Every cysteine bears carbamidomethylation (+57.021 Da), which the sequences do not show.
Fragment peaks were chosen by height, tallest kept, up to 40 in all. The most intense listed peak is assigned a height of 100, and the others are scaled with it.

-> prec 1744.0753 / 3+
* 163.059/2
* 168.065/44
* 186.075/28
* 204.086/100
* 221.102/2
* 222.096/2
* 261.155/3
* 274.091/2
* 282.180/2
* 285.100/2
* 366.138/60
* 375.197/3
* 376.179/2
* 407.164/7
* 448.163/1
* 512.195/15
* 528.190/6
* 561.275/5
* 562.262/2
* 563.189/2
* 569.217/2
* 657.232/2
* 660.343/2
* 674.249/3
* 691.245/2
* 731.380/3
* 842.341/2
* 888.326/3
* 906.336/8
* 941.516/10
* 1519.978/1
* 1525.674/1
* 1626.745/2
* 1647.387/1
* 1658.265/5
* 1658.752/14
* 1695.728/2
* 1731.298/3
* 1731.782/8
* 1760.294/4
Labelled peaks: none
First choice: no confident match

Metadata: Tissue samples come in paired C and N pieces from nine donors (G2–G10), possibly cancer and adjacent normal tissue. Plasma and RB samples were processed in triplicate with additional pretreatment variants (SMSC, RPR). Cleavage enzyme: trypsin. Fragmentation type: HCD.